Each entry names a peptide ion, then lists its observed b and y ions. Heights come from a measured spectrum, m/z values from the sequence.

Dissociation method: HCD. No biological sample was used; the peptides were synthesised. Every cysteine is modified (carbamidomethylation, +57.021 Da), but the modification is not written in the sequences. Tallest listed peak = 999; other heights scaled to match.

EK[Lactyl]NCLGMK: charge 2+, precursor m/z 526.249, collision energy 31
922.448; 10 "y7+"
461.728; 12 "y7++"
448.259; 407 "y4+"
359.165; 2 "b5++"
335.175; 999 "y3+"
330.166; 193 "b2+"
278.153; 383 "y2+"
147.113; 773 "y1+"

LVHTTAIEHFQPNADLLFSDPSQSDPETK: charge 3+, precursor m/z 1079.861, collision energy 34
1450.670; 72 "y13+"
1343.635; 138 "y24++"
1337.586; 373 "y12+"
1281.635; 86 "b23++"
1277.664; 427 "b11+"
1190.517; 208 "y11+"
1149.605; 95 "b10+"
1103.485; 112 "y10+"
1002.537; 67 "b9+"
988.458; 892 "y9+"
894.457; 75 "b16++"
891.405; 55 "y8+"
865.478; 155 "b8+"
837.915; 228 "b15++"
676.315; 157 "y6+"
623.351; 122 "b6+"
589.283; 119 "y5+"
501.772; 97 "b9++"
474.256; 999 "y4+"
451.266; 78 "b4+"
350.219; 352 "b3+"
248.160; 226 "y2+"
147.113; 128 "y1+"

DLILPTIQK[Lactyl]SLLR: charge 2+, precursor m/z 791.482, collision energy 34
1353.846; 18 "y11+"
1240.762; 160 "y10+"
1127.678; 999 "y9+"
1030.625; 98 "y8+"
929.578; 83 "y7+"
816.494; 126 "y6+"
688.435; 59 "y5+"
620.885; 20 "y10++"
564.343; 143 "y9++"
488.319; 42 "y4+"
465.293; 4 "y7++"
455.286; 18 "b4+"
408.751; 7 "y6++"
401.287; 13 "y3+"
342.202; 319 "b3+"
288.203; 15 "y2+"
229.118; 509 "b2+"
175.119; 77 "y1+"

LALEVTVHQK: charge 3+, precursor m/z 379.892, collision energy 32
840.457; 608 "y7+"
711.415; 782 "y6+"
627.371; 7 "b6+"
612.346; 724 "y5+"
512.793; 202 "y9++"
511.299; 216 "y4+"
496.282; 57 "b9++"
477.274; 526 "y8++"
432.253; 4 "b8++"
427.255; 37 "b4+"
420.732; 140 "y7++"
412.230; 544 "y3+"
356.211; 180 "y6++"
306.677; 71 "y5++"
298.213; 22 "b3+"
275.171; 178 "y2+"
256.153; 24 "y4++"
206.619; 41 "y3++"
185.128; 999 "b2+"
147.113; 150 "y1+"

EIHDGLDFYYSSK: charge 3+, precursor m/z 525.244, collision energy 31
1194.531; 4 "y10+"
1090.484; 5 "b9+"
1079.504; 29 "y9+"
927.421; 129 "b8+"
909.399; 89 "y7+"
794.372; 103 "y6+"
780.352; 432 "b7+"
714.309; 10 "b12++"
665.325; 116 "b6+"
647.304; 999 "y5+"
627.277; 6 "b10++"
552.241; 198 "b5+"
495.220; 82 "b4+"
484.240; 892 "y4+"
464.214; 13 "b8++"
397.690; 15 "y6++"
390.680; 5 "b7++"
380.193; 151 "b3+"
324.155; 67 "y5++"
321.177; 498 "y3+"
276.624; 18 "b5++"
243.134; 85 "b2+"
242.624; 54 "y4++"
234.145; 331 "y2+"
161.092; 12 "y3++"
147.113; 378 "y1+"

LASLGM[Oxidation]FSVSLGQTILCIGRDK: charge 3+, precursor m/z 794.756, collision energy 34
1260.673; 73 "y11+"
1122.586; 22 "b11+"
1099.569; 839 "y20++"
1009.502; 21 "b10+"
999.511; 999 "y18++"
922.470; 332 "b9+"
823.402; 213 "b8+"
487.776; 18 "y8++"
442.266; 92 "b5+"
185.128; 21 "b2+"
147.113; 64 "y1+"